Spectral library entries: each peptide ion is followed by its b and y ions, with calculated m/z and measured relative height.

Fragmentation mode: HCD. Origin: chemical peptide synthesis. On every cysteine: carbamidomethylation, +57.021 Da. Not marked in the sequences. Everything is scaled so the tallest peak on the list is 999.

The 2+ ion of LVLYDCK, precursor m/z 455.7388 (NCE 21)
<pre>
147.113 ; intensité 99 "y1",
213.160 ; intensité 487 "b2",
307.143 ; intensité 63 "y2",
326.244 ; intensité 46 "b3",
349.663 ; intensité 82 "y5++",
422.170 ; intensité 30 "y3",
585.234 ; intensité 221 "y4",
698.318 ; intensité 999 "y5",
764.365 ; intensité 53 "b6",
797.386 ; intensité 90 "y6"
</pre>

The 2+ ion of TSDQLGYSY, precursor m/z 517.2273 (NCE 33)
<pre>
182.081 ; intensité 999 "y1",
189.087 ; intensité 319 "b2",
269.113 ; intensité 652 "y2",
304.114 ; intensité 54 "b3",
432.173 ; intensité 136 "b4",
545.257 ; intensité 45 "b5",
602.278 ; intensité 61 "b6",
602.282 ; intensité 61 "y5"
</pre>

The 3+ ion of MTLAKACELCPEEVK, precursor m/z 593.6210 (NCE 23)
<pre>
147.113 ; intensité 280 "y1",
233.095 ; intensité 257 "b2",
381.179 ; intensité 69 "y6++",
601.319 ; intensité 360 "y5",
717.342 ; intensité 319 "y12++",
761.350 ; intensité 206 "y6",
773.884 ; intensité 999 "y13++",
824.408 ; intensité 729 "y14++",
905.422 ; intensité 65 "b8",
1018.506 ; intensité 87 "b9"
</pre>

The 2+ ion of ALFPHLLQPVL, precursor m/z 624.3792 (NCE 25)
<pre>
132.102 ; intensité 42 "y1",
185.128 ; intensité 105 "b2",
231.170 ; intensité 25 "y2",
328.223 ; intensité 585 "y3",
332.197 ; intensité 51 "b3",
396.742 ; intensité 3 "b7++",
429.250 ; intensité 5 "b4",
456.282 ; intensité 32 "y4",
458.784 ; intensité 3 "y8++",
460.771 ; intensité 360 "b8++",
509.298 ; intensité 580 "b9++",
532.319 ; intensité 24 "y9++",
558.832 ; intensité 157 "b10++",
566.309 ; intensité 14 "b5",
569.366 ; intensité 2 "y5",
588.861 ; intensité 2 "y10++",
679.393 ; intensité 45 "b6",
682.450 ; intensité 2 "y6",
792.477 ; intensité 98 "b7",
819.509 ; intensité 7 "y7",
916.561 ; intensité 89 "y8",
920.535 ; intensité 999 "b8",
1017.588 ; intensité 2 "b9",
1063.630 ; intensité 47 "y9",
1116.656 ; intensité 48 "b10"
</pre>

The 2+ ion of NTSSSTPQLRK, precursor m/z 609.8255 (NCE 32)
<pre>
147.113 ; intensité 385 "y1",
216.098 ; intensité 878 "b2",
303.130 ; intensité 57 "b3",
303.214 ; intensité 97 "y2",
321.208 ; intensité 43 "y5++",
371.732 ; intensité 42 "y6++",
415.248 ; intensité 82 "y7++",
416.298 ; intensité 36 "y3",
458.764 ; intensité 89 "y8++",
502.280 ; intensité 315 "y9++",
552.804 ; intensité 282 "y10++",
641.409 ; intensité 999 "y5",
742.457 ; intensité 380 "y6",
829.489 ; intensité 578 "y7",
916.521 ; intensité 669 "y8",
1003.553 ; intensité 966 "y9",
1072.538 ; intensité 32 "b10",
1104.601 ; intensité 90 "y10"
</pre>

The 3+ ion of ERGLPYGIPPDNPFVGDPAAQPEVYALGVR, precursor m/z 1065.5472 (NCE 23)
<pre>
175.119 ; intensité 20 "y1",
286.151 ; intensité 7 "b2",
331.209 ; intensité 38 "y3",
444.293 ; intensité 17 "y4",
456.257 ; intensité 79 "b4",
492.269 ; intensité 4 "b9++",
502.282 ; intensité 66 "y9++",
515.330 ; intensité 28 "y5",
566.311 ; intensité 8 "y10++",
598.309 ; intensité 4 "b11++",
601.830 ; intensité 3 "y11++",
655.330 ; intensité 25 "b12++",
678.393 ; intensité 57 "y6",
685.875 ; intensité 219 "y13++",
703.857 ; intensité 44 "b13++",
716.373 ; intensité 28 "b6",
743.388 ; intensité 13 "y14++",
771.899 ; intensité 8 "y15++",
773.394 ; intensité 28 "b7",
777.391 ; intensité 77 "b14++",
777.462 ; intensité 20 "y7",
821.433 ; intensité 14 "y16++",
826.925 ; intensité 115 "b15++",
855.436 ; intensité 21 "b16++",
886.478 ; intensité 999 "b8",
906.504 ; intensité 13 "y8",
912.949 ; intensité 34 "b17++",
943.494 ; intensité 68 "y18++",
961.476 ; intensité 28 "b18++",
983.531 ; intensité 19 "b9",
996.994 ; intensité 35 "b19++",
1000.515 ; intensité 7 "y19++",
1003.557 ; intensité 572 "y9",
1032.513 ; intensité 41 "b20++",
1058.029 ; intensité 4 "y20++",
1096.542 ; intensité 93 "b21++",
1106.555 ; intensité 4 "y21++",
1131.616 ; intensité 140 "y10",
1155.082 ; intensité 630 "y22++",
1195.611 ; intensité 53 "b11",
1202.653 ; intensité 91 "y11",
1209.590 ; intensité 4 "b23++",
1240.134 ; intensité 8 "y24++",
1273.690 ; intensité 29 "y12",
1309.654 ; intensité 88 "b12",
1370.193 ; intensité 10 "y26++",
1370.743 ; intensité 250 "y13",
1485.770 ; intensité 26 "y14",
1542.791 ; intensité 148 "y15",
1553.775 ; intensité 19 "b14",
1641.859 ; intensité 33 "y16",
1652.843 ; intensité 30 "b15",
1709.865 ; intensité 11 "b16",
1788.928 ; intensité 5 "y17",
1824.891 ; intensité 64 "b17",
1885.981 ; intensité 8 "y18"
</pre>

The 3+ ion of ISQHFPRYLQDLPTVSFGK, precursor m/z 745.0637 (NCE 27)
<pre>
147.113 ; intensité 89 "y1",
201.123 ; intensité 68 "b2",
204.134 ; intensité 293 "y2",
329.182 ; intensité 18 "b3",
351.203 ; intensité 166 "y3",
368.205 ; intensité 142 "y7++",
433.735 ; intensité 30 "b7++",
438.235 ; intensité 378 "y4",
466.241 ; intensité 210 "b4",
515.267 ; intensité 59 "b8++",
537.303 ; intensité 70 "y5",
571.809 ; intensité 107 "b9++",
613.309 ; intensité 264 "b5",
635.838 ; intensité 119 "b10++",
638.351 ; intensité 41 "y6",
693.352 ; intensité 636 "b11++",
710.362 ; intensité 12 "b6",
735.404 ; intensité 670 "y7",
749.894 ; intensité 406 "b12++",
762.414 ; intensité 47 "y13++",
798.420 ; intensité 41 "b13++",
810.941 ; intensité 999 "y14++",
848.488 ; intensité 211 "y8",
848.944 ; intensité 125 "b14++",
884.475 ; intensité 769 "y15++",
898.478 ; intensité 71 "b15++",
941.994 ; intensité 106 "b16++",
953.005 ; intensité 629 "y16++",
963.515 ; intensité 125 "y9",
1015.528 ; intensité 23 "b17++",
1017.034 ; intensité 121 "y17++",
1044.039 ; intensité 36 "b18++",
1060.550 ; intensité 153 "y18++",
1091.573 ; intensité 55 "y10",
1142.611 ; intensité 38 "b9",
1204.657 ; intensité 18 "y11",
1270.669 ; intensité 32 "b10",
1367.721 ; intensité 14 "y12",
1385.696 ; intensité 76 "b11",
1498.780 ; intensité 93 "b12"
</pre>

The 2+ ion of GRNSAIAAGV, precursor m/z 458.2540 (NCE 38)
<pre>
118.086 ; intensité 626 "y1",
175.108 ; intensité 999 "y2",
214.130 ; intensité 84 "b2",
243.625 ; intensité 38 "b5++",
246.145 ; intensité 105 "y3",
317.182 ; intensité 14 "y4",
328.173 ; intensité 50 "b3",
335.685 ; intensité 10 "b7++",
415.205 ; intensité 95 "b4",
486.242 ; intensité 642 "b5",
599.326 ; intensité 683 "b6",
670.363 ; intensité 818 "b7",
741.400 ; intensité 185 "b8",
798.422 ; intensité 219 "b9"
</pre>

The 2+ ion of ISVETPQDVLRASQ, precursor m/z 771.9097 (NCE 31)
<pre>
147.076 ; intensité 38 "y1",
201.123 ; intensité 103 "b2",
234.108 ; intensité 27 "y2",
300.192 ; intensité 21 "b3",
305.146 ; intensité 10 "y3",
429.234 ; intensité 49 "b4",
458.746 ; intensité 5 "y8++",
461.247 ; intensité 67 "y4",
507.272 ; intensité 234 "y9++",
530.282 ; intensité 26 "b5",
557.796 ; intensité 58 "y10++",
574.331 ; intensité 79 "y5",
627.335 ; intensité 2 "b6",
655.359 ; intensité 3 "b12++",
671.852 ; intensité 3 "y12++",
673.399 ; intensité 102 "y6",
698.875 ; intensité 3 "b13++",
715.368 ; intensité 2 "y13++",
755.393 ; intensité 2 "b7",
788.426 ; intensité 93 "y7",
870.420 ; intensité 3 "b8",
916.485 ; intensité 60 "y8",
969.489 ; intensité 4 "b9",
1013.537 ; intensité 999 "y9",
1114.585 ; intensité 246 "y10",
1238.674 ; intensité 15 "b11",
1243.628 ; intensité 175 "y11",
1309.711 ; intensité 10 "b12",
1342.696 ; intensité 43 "y12",
1396.743 ; intensité 12 "b13",
1429.728 ; intensité 37 "y13"
</pre>

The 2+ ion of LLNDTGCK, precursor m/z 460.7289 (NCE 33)
<pre>
147.113 ; intensité 308 "y1",
227.175 ; intensité 250 "b2",
307.143 ; intensité 265 "y2",
364.165 ; intensité 212 "y3",
404.187 ; intensité 54 "y7++",
465.213 ; intensité 409 "y4",
580.240 ; intensité 116 "y5",
694.282 ; intensité 999 "y6",
807.367 ; intensité 404 "y7"
</pre>